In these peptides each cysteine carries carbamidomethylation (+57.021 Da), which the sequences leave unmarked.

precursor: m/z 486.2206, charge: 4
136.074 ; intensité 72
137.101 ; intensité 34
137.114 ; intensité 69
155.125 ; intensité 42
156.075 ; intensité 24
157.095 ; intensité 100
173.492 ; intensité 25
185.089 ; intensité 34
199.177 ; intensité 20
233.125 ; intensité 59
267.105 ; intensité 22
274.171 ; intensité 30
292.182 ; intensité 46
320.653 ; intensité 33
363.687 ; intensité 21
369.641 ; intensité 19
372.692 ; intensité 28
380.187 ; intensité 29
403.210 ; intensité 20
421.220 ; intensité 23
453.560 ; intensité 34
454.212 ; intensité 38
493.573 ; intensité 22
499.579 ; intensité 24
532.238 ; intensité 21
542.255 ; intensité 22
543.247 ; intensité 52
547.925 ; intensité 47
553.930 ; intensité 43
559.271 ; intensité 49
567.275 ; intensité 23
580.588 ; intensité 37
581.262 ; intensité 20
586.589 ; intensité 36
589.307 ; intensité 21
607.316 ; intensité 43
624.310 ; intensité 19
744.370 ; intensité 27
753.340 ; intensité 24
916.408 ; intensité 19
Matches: {"SPYGSR(+10)S(ph)PFEHSVEHK(+8)": "45%", "SPYGS(ph)R(+10)SPFEHSVEHK(+8)": "30%", "S(ph)PYGSR(+10)SPFEHSVEHK(+8)": "20%"}
Organism: Homo sapiens
Neutral mass: 1940.853 Da
Annotated peaks, assuming the first: 136.074 -> immonium Y | 137.114 -> y1-H2O | 155.125 -> y1 | 157.095 -> a2 | 185.089 -> b2 | 267.105 -> internal-EH | 274.171 -> y2-H2O | 292.182 -> y2 | 320.653 -> b6-H2O++ | 363.687 -> y6-H2O++ | 372.692 -> y6++ | 403.210 -> y3-H2O | 421.220 -> y3 | 532.238 -> y13+++ | 559.271 -> y9++ | 586.589 -> y14+++ | 589.307 -> y5-H2O | 607.316 -> y5 | 744.370 -> y6

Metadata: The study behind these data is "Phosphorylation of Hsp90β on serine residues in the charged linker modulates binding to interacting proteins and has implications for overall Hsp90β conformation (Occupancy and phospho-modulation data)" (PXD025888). The sample derives from Homo sapiens. The instrument in this experiment was Orbitrap Fusion.